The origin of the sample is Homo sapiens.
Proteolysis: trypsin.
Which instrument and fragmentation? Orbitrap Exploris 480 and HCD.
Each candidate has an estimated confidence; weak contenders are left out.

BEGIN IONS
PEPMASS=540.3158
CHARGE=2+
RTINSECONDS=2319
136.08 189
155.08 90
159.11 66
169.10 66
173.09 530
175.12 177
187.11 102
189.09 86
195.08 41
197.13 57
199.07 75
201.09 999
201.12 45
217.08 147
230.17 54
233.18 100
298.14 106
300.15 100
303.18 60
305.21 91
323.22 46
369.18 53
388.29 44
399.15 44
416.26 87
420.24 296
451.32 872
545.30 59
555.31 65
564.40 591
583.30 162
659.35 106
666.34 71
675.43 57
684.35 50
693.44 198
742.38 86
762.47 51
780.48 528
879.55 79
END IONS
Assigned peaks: {"y1": 451.32, "y2": 564.40, "y3": 693.44, "y4": 780.48, "y5": 879.55, "b2": 201.09, "b3": 300.15, "y3-H2O": 675.43, "y4-H2O": 762.47, "b4-H2O": 369.18, "a2": 173.09, "VS-CO internal": 159.11, "VS-H2O internal": 169.10, "VS internal": 187.11, "SE-CO internal": 189.09, "SE-H2O internal": 199.07, "SE internal": 217.08, "whole tag": 305.21}
Proposed peptide: AEVSELK(+304.21) (firm, 99%)
Elemental formula: C41[13C]7H83N9[15N]2O16
Monoisotopic mass: 1078.6195 Da
Precursor error: -2.3 ppm
Intensity explained: 70%
Bond coverage: 5 of 6
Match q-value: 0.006
Observed mass: 1078.617 Da